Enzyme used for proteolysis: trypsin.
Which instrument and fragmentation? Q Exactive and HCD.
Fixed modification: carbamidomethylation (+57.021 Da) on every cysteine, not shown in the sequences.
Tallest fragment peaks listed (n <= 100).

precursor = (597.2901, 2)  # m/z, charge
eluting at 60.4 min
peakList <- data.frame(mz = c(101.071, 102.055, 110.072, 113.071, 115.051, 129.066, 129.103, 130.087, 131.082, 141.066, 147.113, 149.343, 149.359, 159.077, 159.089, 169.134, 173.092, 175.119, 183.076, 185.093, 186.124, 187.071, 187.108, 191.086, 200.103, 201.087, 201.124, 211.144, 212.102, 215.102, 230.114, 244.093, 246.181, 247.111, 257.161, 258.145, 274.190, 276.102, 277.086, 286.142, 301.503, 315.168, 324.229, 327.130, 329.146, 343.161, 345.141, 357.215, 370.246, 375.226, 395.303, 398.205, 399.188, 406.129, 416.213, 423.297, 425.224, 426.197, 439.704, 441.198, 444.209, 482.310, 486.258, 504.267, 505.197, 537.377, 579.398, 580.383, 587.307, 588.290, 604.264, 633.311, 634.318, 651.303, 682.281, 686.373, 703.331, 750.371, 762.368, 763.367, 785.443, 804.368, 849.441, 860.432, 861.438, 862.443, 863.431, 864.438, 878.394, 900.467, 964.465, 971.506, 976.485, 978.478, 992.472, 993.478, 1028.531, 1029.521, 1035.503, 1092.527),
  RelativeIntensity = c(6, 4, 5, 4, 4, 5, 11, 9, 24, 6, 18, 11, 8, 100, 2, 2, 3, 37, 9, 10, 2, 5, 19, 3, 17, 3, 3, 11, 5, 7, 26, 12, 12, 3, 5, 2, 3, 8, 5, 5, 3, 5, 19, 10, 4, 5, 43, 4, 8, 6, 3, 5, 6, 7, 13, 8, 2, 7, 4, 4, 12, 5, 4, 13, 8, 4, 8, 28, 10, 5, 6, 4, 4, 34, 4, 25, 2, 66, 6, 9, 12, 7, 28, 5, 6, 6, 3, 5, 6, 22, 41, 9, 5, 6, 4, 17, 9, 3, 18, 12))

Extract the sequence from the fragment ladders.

In neutral form, the 2+ precursor at m/z 597.2901 has a mass of 1192.566 Da.

y ladder (C-terminus first), start = water + proton (19.018):
y1 147.113: +128.095 = K
y2 246.181: +99.068 = V
y3 375.226: +129.045 = E
y4 504.267: +129.041 = E
y5 651.303: +147.036 = M(+15.99)
y6 750.371: +99.068 = V
y7 849.441: +99.070 = V
y8 964.465: +115.024 = D
y9 1035.503: +71.038 = A
y10 1092.527: +57.024 = G
Remaining mass between the last y ion and MH+: 101.05 = T

b series (read from the N-terminus; start 1.007, a proton):
b2 159.077: +158.070 = a gap consistent with A + S, or G + T
b3 230.114: +71.037 = A
b4 345.141: +115.027 = D
b5 444.209: +99.068 = V

Calculated mass 1192.565 Da; matched peptide TGADVVM(+15.99)EEVK.

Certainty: very high, 99%
Matched peaks:
mz,ion
147.113,y1
246.181,y2
375.226,y3
504.267,y4
651.303,y5
750.371,y6
849.441,y7
425.224,y7²⁺
964.465,y8
1035.503,y9
1092.527,y10
159.077,b2
230.114,b3
345.141,b4
444.209,b5
129.103,y1-H2O
130.087,y1-NH3
357.215,y3-H2O
486.258,y4-H2O
587.307,y5-CH4SO
686.373,y6-CH4SO
785.443,y7-CH4SO
900.467,y8-CH4SO
971.506,y9-CH4SO
1028.531,y10-CH4SO
141.066,b2-H2O
212.102,b3-H2O
327.130,b4-H2O
426.197,b5-H2O
131.082,a2
416.213,a5
588.290,p-H2O²⁺
101.071,int. GA-CO
129.066,int. GA
187.071,int. AD
187.108,int. DV-CO
215.102,int. DV
244.093,int. GAD
247.111,int. VM(+15.99)
277.086,int. M(+15.99)E
286.142,int. ADV
343.161,int. GADV
406.129,int. M(+15.99)EE
505.197,int. VM(+15.99)EE
102.055,imm. E